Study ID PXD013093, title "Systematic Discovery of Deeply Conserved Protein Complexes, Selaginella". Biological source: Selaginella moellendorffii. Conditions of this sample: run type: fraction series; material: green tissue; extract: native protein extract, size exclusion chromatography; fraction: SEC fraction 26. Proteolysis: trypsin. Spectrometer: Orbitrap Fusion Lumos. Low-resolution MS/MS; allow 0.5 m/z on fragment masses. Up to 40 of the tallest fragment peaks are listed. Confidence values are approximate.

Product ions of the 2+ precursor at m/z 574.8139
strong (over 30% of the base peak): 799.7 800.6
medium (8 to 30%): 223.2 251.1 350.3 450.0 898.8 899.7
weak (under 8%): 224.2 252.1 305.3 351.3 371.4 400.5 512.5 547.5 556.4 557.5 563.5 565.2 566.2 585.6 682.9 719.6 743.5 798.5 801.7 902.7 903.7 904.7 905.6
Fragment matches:
y7	799.7
y7^2+	400.5
y8 +V	898.8
y8^2+	450.0
b2 +SY	251.1
b3 +V	350.3
a2	223.2
b3 13C	351.3
y7 13C	800.6
y8 13C	899.7
Ranking:
1. SYVPEEAILK | 90%
Mods: none
Molecular formula: C53H85N11O17
Mass error: +0.7 ppm
Bond coverage: 2 of 9
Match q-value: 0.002
Neutral mass: 1147.613 Da